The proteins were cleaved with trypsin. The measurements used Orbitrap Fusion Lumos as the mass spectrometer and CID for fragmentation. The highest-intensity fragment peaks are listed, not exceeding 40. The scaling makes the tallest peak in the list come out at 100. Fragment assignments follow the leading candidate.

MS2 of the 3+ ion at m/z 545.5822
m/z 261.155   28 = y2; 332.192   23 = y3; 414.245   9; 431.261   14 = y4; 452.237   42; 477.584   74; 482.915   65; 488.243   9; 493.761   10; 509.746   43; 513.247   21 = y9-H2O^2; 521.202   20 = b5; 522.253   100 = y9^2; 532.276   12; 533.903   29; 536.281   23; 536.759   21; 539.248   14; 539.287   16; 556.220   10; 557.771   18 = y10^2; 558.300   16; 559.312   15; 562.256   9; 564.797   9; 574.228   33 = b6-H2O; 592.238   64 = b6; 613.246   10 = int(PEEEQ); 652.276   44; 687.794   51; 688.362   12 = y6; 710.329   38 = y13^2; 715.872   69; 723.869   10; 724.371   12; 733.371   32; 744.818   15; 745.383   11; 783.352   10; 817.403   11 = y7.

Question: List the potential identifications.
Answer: SQSSMAPEEEQVANK (prob. 0.99)

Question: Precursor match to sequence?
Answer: Error -0.4 ppm vs. calculated m/z 545.5824.

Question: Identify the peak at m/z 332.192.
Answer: The signal at m/z 332.192 corresponds to y3, namely the last 3 residues (ANK), charge 1+.

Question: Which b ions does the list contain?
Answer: b5 and b6.